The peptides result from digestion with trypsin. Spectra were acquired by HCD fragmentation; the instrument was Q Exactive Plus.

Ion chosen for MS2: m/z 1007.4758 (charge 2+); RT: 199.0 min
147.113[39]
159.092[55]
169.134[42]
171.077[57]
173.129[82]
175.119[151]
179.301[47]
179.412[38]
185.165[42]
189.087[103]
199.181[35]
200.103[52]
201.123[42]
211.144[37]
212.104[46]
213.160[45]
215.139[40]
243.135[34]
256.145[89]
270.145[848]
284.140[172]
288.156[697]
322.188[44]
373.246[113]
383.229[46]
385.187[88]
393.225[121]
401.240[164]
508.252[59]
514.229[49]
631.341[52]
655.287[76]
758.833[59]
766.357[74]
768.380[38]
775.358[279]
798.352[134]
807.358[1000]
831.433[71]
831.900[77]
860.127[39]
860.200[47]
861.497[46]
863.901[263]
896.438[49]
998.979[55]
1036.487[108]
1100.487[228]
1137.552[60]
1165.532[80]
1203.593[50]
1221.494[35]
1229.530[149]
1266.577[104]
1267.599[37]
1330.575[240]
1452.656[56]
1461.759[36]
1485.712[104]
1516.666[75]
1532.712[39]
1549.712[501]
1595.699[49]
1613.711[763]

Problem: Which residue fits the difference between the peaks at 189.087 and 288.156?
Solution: Delta = 99.069; match: valine (V) (residue mass 99.068).

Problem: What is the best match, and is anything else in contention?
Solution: TSVLPWTEGM(ox)QLM(ox)DAFR
Est. probability: 99%
Alternatives: n/a

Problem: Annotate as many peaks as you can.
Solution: 175.119 is y_1+; 322.188 is y_2+; 393.225 is y_3+; 508.252 is y_4+; 655.287 is y_5+; 896.438 is y_7+; 1100.487 is y_9+; 1229.530 is y_10+; 1330.575 is y_11+; 1516.666 is y_12+; 758.833 is y_12++; 1613.711 is y_13+; 807.358 is y_13++; 863.901 is y_14++; 189.087 is b_2+; 288.156 is b_3+; 401.240 is b_4+; 1036.487 is y_9-CH4SO+; 1165.532 is y_10-CH4SO+; 1266.577 is y_11-CH4SO+; 1452.656 is y_12-CH4SO+; 1549.712 is y_13-CH4SO+; 1595.699 is y_13-H2O+; 775.358 is y_13-CH4SO++; 798.352 is y_13-H2O++; 831.900 is y_14-CH4SO++; 171.077 is b_2-H2O+; 270.145 is b_3-H2O+; 383.229 is b_4-H2O+; 373.246 is a_4+; 185.165 is internal VL-CO; 211.144 is internal LP; 213.160 is internal VL; 256.145 is internal PW-CO; 284.140 is internal PW; 385.187 is internal PWT; 514.229 is internal PWTE; 159.092 is immonium W